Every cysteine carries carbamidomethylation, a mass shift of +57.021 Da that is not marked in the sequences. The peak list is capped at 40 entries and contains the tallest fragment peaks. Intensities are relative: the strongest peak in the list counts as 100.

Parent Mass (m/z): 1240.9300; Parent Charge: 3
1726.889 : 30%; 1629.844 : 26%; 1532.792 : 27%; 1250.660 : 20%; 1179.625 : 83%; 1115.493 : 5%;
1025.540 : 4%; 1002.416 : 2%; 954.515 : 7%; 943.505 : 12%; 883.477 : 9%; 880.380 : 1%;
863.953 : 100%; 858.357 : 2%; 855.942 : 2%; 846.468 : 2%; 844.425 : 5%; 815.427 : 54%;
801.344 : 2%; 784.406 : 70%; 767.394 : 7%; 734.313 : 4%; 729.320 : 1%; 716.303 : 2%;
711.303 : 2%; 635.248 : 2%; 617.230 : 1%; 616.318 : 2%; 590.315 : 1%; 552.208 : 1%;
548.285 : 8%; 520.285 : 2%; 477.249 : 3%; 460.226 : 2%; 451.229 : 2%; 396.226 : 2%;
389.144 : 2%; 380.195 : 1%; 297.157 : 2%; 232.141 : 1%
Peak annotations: y2 232.141, y4 460.226, y6 616.318, y8 784.406, y9 883.477, y10 954.515, y11 1025.540, y13 1179.625, y13 2+ 590.315, y14 1250.660, y17 1532.792, y18 1629.844, y18 2+ 815.427, y19 1726.889, y19 2+ 863.953, b3 389.144, b4 552.208, b7 880.380, b5-H2O 635.248, b6-H2O 734.313, int QAP 297.157, int PPGQ 380.195, int PGAAV 396.226, int PPGQA 451.229, int PPPGQ 477.249, int PPPGQA 548.285
Assignment: SWDYTVQSGGPSGSAGATGDLPPPGQAPGAAVPAGVNNGR, probability 0.90
PTMs: none
Calculated monoisotopic mass: 3719.7564 Da
Error: +3.2 ppm
Bond coverage: 15 of 39
Protein: Polypyrimidine track-binding protein, putative (BN1205_084070, B9PTG9)
Position in protein: 105-144
Stretches of unproven order: S1-D3, T5-Q7, S8-L21, P24-Q26, P28-G29, P33-A34, G35-V36, G39-R40

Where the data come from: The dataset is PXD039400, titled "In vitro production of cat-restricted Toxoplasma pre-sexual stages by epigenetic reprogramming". Organisms in this study: Homo sapiens and Toxoplasma gondii RH. The study tests whether the transcription factors AP2XII-1 and AP2XI-2 repress merozoite genes in Toxoplasma tachyzoites. Human fibroblasts were infected with an RH strain in which both factors carry auxin-inducible degrons. The cells were treated with indole-3-acetic acid for 24, 32 or 48 h or mock-treated, and whole-proteome changes were measured in three biological replicates per condition. Digestion enzyme: trypsin. The mass spectrometer used for acquisition was Q Exactive HF.